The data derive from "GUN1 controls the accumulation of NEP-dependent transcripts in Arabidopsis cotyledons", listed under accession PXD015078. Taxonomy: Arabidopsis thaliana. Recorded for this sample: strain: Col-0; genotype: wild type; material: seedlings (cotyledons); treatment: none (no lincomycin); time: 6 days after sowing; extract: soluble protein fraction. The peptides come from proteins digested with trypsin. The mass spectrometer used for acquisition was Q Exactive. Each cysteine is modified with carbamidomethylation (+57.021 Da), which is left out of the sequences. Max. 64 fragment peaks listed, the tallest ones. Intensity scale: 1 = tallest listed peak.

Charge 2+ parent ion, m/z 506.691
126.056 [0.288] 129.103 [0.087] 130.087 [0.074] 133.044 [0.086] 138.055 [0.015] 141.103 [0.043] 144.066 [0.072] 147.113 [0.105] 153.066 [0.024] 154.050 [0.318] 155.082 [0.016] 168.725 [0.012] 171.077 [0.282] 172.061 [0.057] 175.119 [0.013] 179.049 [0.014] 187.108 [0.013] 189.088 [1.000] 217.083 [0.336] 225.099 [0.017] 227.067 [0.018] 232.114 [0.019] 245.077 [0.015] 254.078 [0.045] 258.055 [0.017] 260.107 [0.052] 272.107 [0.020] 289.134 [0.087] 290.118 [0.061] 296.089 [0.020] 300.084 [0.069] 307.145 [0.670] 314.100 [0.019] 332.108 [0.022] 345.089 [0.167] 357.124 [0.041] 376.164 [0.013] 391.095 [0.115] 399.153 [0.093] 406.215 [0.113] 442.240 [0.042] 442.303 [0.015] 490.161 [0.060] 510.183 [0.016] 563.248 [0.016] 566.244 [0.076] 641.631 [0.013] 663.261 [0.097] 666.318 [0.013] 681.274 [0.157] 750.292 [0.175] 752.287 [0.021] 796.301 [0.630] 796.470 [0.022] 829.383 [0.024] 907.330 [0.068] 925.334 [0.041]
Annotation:
| m/z | ion |
|---|---|
| 147.11 | y1 +K |
| 307.15 | y2 +C |
| 406.22 | y3 +V |
| 566.24 | y4 +C |
| 681.27 | y5 +S(+27.99) |
| 796.30 | y6 +D |
| 925.33 | y7 +E |
| 217.08 | b2 +SE |
| 332.11 | b3 +D |
| 129.10 | y1-H2O |
| 130.09 | y1-NH3 |
| 289.13 | y2-H2O |
| 290.12 | y2-NH3 |
| 663.26 | y5-H2O |
| 907.33 | y7-H2O |
| 314.10 | b3-H2O |
| 189.09 | a2 |
| 227.07 | ED-H2O internal |
| 232.11 | CV-CO internal |
| 245.08 | ED internal |
| 260.11 | CV internal |
| 391.10 | DS(+27.99)C internal |
| 490.16 | DS(+27.99)CV internal |
| 133.04 | immonium C(cam) |
Peptide: SEDS(+27.99)CVCK - fairly high, 90%
Formula: C37H61N11O18S2
Calculated mass: 1011.3637 Da
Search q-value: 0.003
Order taken from the database: none